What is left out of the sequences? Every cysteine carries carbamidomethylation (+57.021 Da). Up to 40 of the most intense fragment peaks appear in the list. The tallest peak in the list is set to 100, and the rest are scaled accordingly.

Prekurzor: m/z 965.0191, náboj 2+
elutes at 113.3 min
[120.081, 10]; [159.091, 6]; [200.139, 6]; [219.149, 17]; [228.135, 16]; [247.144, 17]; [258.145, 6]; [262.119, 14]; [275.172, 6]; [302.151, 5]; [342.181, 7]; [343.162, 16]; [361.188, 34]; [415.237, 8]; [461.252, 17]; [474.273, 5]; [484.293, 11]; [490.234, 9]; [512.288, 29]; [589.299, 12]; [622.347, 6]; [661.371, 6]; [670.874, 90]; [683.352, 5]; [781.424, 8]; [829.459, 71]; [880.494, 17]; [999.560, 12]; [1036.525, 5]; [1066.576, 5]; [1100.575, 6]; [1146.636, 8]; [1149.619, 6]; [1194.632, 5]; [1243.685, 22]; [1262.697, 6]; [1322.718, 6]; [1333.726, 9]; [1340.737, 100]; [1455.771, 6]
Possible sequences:
* VFNLDPPFGIPATVWQK 99%
Modifications: none
Elemental formula: C94H137N21O23
Calculated mass: 1928.0196 Da
Share of listed intensity explained: 89%
Bonds covered: 11 of 16
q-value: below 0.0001
Fragment matches:
immonium F 120.081
immonium W 159.091
NL-CO internal 200.139
a_2+ 219.149
NL internal 228.135
b_2+ 247.144
y_2-NH3+ 258.145
FN internal 262.119
y_2+ 275.172
PFG internal 302.151
PPF internal 342.181
NLD internal 343.162
b_3+ 361.188
PFGI internal 415.237
y_3+ 461.252
b_4+ 474.273
FNLD internal 490.234
PPFGI internal 512.288
b_5+ 589.299
y_11++ 622.347
y_5+ 661.371
y_12++ 670.874
PATVWQ internal 683.352
y_7+ 829.459
y_9+ 999.560
b_10+ 1100.575
y_10+ 1146.636
y_11+ 1243.685
y_12-H2O+ 1322.718
y_12+ 1340.737
y_13+ 1455.771

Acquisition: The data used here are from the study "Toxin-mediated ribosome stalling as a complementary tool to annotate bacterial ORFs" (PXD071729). Sampled organism(s): Mycobacterium tuberculosis H37Rv. Cleaved with trypsin. Mass spectrometer: Orbitrap Eclipse.